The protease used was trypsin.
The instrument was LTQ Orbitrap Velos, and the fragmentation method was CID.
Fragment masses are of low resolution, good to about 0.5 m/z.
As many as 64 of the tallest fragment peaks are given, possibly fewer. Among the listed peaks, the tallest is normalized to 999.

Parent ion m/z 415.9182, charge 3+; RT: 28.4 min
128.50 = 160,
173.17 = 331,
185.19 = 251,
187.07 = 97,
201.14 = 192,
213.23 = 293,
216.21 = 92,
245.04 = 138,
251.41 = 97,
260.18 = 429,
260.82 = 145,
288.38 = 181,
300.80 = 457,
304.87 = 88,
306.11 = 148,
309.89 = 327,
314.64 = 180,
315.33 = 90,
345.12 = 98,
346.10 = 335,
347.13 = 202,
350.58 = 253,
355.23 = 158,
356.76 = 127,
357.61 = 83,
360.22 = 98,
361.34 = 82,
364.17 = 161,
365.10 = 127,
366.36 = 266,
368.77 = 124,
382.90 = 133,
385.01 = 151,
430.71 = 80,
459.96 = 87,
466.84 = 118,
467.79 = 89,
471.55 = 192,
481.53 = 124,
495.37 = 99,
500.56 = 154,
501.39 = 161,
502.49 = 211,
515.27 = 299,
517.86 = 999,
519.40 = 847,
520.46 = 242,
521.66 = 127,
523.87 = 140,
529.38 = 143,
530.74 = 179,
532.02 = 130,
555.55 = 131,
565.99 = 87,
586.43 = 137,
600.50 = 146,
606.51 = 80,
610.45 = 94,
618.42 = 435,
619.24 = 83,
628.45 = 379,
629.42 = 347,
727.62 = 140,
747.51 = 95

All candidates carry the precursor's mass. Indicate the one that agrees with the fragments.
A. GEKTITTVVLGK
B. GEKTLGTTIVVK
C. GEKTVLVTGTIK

Answer: C

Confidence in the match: 0.99
Peaks accounted for: 260.18 y2; 519.40 y5; 618.42 y6; 309.89 y6^2+; 366.36 y7^2+; 187.07 b2; 515.27 b5; 628.45 b6; 314.64 b6^2+; 364.17 b7^2+; 520.46 y5 iso1; 619.24 y6 iso1